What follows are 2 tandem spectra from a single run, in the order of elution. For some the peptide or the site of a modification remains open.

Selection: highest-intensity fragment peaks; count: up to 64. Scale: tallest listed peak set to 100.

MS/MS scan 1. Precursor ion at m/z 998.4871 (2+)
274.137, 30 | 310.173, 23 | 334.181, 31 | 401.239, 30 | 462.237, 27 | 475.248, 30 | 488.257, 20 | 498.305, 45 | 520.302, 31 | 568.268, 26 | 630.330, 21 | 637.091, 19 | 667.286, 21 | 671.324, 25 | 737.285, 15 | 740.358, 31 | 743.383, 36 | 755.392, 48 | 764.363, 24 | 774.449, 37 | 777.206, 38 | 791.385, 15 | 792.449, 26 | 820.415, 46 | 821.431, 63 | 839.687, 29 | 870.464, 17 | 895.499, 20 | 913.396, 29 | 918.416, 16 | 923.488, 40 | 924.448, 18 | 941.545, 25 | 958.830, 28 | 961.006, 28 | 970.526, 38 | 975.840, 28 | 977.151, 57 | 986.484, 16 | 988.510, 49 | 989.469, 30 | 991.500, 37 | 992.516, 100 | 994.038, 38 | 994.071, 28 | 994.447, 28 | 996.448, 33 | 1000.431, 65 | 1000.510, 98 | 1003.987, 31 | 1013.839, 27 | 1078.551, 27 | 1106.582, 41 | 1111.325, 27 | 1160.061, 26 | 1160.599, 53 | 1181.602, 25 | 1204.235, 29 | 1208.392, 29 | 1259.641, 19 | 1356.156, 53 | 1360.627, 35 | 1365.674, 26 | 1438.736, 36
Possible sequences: none found

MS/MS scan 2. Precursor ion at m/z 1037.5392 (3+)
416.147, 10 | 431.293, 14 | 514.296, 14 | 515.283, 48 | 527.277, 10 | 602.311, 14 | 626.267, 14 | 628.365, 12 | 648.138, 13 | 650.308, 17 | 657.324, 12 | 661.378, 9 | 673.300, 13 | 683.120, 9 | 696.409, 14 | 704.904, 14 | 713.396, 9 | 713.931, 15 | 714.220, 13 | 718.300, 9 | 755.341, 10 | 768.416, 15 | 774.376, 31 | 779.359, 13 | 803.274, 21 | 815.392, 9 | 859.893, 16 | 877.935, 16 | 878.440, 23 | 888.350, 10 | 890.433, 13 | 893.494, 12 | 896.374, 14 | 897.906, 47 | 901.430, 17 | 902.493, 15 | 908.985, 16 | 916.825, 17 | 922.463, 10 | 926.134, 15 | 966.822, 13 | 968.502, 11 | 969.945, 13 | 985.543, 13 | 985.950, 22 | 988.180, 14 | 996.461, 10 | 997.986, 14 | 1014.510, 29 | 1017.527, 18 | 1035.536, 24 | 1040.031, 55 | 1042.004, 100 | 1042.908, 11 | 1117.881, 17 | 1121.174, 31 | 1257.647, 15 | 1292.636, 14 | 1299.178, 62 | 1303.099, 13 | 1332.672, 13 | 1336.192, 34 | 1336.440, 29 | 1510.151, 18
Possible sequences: unidentified

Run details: The biological source of the sample is Arabidopsis thaliana. Sample conditions: extract: IgG bead affinity purification, in-gel tryptic digest. Digestion of the proteins employed trypsin. The mass spectrometer was maXis.